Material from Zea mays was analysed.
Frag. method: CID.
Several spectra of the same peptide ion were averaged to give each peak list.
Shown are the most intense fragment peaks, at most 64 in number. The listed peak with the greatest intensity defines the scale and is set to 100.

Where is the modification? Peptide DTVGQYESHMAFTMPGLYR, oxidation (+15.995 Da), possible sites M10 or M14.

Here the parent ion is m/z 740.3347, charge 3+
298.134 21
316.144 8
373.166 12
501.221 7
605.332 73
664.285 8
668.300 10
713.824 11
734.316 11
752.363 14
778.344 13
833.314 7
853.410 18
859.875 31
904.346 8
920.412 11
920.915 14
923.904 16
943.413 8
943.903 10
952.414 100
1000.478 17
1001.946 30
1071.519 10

Looking at y6 at 752.363, y7 at 853.410 and y8 at 1000.478, the match is with M14, not with M10. The modification is assigned to M14: DTVGQYESHMAFTM[+15.9949]PGLYR.

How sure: secure
Fragment assignments: y16 2+ 952.414; y5 605.332; y14 2+ 859.875; y17 2+ 1001.946; b3-H2O 298.134; y7 853.410; y8 1000.478; y15 2+ 923.904; y16-CH4SO 2+ 13C 920.915; y6 752.363; y13 2+ 778.344; b4 373.166; y12 2+ 713.824; y16-CH4SO 2+ 920.412; y17 3+ 668.300; y9 1071.519; y16-NH3 2+ 943.903; b3 316.144; b6 664.285; y16-H2O 2+ 943.413; b5 501.221